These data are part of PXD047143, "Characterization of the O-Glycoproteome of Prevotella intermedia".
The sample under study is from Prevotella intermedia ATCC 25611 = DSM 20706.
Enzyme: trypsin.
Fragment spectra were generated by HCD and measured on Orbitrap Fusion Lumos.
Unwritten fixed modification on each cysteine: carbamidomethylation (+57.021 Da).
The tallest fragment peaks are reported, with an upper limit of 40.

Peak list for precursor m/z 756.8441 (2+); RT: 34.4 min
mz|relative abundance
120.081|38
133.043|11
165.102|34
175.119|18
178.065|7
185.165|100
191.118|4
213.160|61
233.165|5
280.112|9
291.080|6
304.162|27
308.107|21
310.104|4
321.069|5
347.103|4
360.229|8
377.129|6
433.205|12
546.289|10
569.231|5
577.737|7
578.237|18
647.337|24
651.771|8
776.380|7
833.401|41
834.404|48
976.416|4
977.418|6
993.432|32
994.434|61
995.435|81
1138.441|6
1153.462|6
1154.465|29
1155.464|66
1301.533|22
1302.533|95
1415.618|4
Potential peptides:
* VIFCCGETLEER (confidence 0.99)
PTMs: only the fixed ones
Theoretical neutral mass: 1511.6749 Da
Explained intensity: 45%
Species: Prevotella intermedia
Residues the ladder does not order: V1-I2
Peak assignments:
  120.081 immonium F
  133.043 immonium C(cam)
  175.119 y_1
  185.165 a_2
  213.160 b_2
  280.112 internal FC-CO
  304.162 y_2
  308.107 internal FC
  321.069 internal CC
  347.103 internal CGE
  360.229 b_3
  433.205 y_3
  546.289 y_4
  647.337 y_5
  776.380 y_6
  833.401 y_7
  993.432 y_8
  1153.462 y_9